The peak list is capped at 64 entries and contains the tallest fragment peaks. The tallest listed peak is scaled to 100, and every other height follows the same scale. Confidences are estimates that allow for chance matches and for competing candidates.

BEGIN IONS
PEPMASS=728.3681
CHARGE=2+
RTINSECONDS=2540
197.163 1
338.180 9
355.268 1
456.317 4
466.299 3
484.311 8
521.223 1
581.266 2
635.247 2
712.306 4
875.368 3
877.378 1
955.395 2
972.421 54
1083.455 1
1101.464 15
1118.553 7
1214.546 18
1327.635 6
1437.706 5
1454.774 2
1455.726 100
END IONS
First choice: KLLEPYMQDYR (confidence 99%)
PTMs: none
Precursor error: -0.8 ppm
Cleavages seen: 8 of 10
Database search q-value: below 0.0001
Precursor neutral mass: 1454.722 Da
Peaks accounted for:
338.18	y_2
355.27	b_3
456.32	a_4
466.30	b_4-H2O
484.31	b_4
581.27	y_4
635.25	PYMQD internal
712.31	y_5
875.37	y_6
955.40	y_7-NH3
972.42	y_7
1083.46	y_8-H2O
1101.46	y_8
1118.55	b_9
1214.55	y_9
1327.64	y_10
1455.73	parent

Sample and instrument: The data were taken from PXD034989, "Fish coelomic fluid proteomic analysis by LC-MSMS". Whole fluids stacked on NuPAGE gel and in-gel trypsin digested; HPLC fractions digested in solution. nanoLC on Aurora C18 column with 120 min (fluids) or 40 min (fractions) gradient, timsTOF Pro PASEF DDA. Digest: trypsin. The peptides were measured on timsTOF Pro.